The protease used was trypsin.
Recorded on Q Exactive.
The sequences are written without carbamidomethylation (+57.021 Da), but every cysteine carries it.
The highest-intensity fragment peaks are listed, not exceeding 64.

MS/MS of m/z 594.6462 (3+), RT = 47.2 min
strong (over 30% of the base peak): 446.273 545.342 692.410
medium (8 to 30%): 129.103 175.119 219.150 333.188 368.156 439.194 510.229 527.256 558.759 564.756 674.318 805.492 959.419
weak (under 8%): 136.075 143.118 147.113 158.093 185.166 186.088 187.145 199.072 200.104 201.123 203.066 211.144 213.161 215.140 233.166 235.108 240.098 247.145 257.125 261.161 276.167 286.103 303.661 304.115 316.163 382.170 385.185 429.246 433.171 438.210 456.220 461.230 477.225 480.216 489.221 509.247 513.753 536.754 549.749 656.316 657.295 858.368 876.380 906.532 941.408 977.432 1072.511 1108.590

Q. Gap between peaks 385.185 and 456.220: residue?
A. Gap of 71.035 observed, consistent with residue mass 71.037 for alanine (A).

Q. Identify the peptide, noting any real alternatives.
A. QQQAAFSDTIFVIGTR [almost certain]

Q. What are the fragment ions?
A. 175.119 (y1), 276.167 (y2), 333.188 (y3), 446.273 (y4), 545.342 (y5), 692.410 (y6), 805.492 (y7), 906.532 (y8), 1108.590 (y10), 257.125 (b2), 385.185 (b3), 456.220 (b4), 527.256 (b5), 674.318 (b6), 876.380 (b8), 977.432 (b9), 158.093 (y1-17), 316.163 (y3-17), 429.246 (y4-17), 240.098 (b2-17), 368.156 (b3-17), 438.210 (b4-18), 439.194 (b4-17), 509.247 (b5-18), 510.229 (b5-17), 656.316 (b6-18), 657.295 (b6-17), 858.368 (b8-18), 959.419 (b9-18), 1072.511 (b10-18), 185.166 (internal VI-28), 187.145 (internal TI-28), 200.104 (internal QA), 203.066 (internal SD), 213.161 (internal VI), 215.140 (internal TI), 219.150 (internal FV-28), 233.166 (internal IF-28), 235.108 (internal FS), 247.145 (internal FV), 261.161 (internal IF), 286.103 (internal SDT-18), 304.115 (internal SDT)

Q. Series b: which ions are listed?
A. b2, b3, b4, b5, b6, b8 and b9.

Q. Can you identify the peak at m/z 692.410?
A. m/z 692.410 is identified as y6, representing the last 6 residues (FVIGTR), charge 1+.

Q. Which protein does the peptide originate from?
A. Amino acid ABC transporter substrate-binding protein (DPR02_23645, A0AAQ0FB33, Burkholderia cepacia), residues 119 to 134; the same sequence is also encoded elsewhere (other genes: 15).